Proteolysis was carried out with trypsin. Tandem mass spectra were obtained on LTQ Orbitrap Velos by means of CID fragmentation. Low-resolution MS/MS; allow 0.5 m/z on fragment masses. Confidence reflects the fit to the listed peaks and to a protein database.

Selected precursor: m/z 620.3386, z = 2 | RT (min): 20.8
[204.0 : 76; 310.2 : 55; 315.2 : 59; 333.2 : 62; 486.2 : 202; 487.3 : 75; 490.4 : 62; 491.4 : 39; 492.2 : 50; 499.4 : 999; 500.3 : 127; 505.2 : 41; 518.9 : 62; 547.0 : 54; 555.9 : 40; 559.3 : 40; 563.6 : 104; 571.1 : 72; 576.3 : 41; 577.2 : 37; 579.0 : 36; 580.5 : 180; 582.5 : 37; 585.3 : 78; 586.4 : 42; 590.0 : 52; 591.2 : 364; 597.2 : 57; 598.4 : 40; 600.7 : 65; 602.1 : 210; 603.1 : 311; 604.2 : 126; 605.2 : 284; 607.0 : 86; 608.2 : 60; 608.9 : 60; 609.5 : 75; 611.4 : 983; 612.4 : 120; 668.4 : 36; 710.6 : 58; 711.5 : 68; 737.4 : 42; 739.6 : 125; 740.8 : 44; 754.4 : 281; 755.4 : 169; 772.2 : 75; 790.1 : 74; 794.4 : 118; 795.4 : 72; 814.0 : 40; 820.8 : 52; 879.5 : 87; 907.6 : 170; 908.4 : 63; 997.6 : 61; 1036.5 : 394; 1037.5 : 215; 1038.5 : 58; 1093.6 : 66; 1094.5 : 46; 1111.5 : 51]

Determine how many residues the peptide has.
11 residues long.

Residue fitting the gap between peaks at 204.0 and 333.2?
Gap: 129.2 | Match: glutamate (E) | Residue mass: 129.0

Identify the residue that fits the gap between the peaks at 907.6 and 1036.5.
The gap comes to 128.9. The residue that fits is glutamate (E), residue mass 129.0.

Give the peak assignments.
204.0 is y2 +GK; 333.2 is y3 +E; 754.4 is y7; 997.6 is y9 +SR; 499.4 is y9^2; 486.2 is b4; 794.4 is b7 +PPN; 907.6 is b8 +I; 1036.5 is b9 +E; 1093.6 is b10 +G; 315.2 is y3-H2O; 737.4 is y7-NH3; 879.5 is a8; 611.4 is prec-H2O^2; 487.3 is b4 M+1; 755.4 is y7 M+1; 795.4 is b7 M+1; 908.4 is b8 M+1; 1037.5 is b9 M+1; 1094.5 is b10 M+1

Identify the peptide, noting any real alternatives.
{"LESRPPNIEGK": 0.99}

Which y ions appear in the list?
y2, y3, y7 and y9.

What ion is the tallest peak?
The signal at m/z 499.4 is annotated y9^2: the last 9 residues (SRPPNIEGK), charge 2+.

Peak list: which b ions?
b4, b7, b8, b9 and b10.

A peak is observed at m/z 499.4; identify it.
m/z 499.4: y9^2, the last 9 residues (SRPPNIEGK), charge 2+.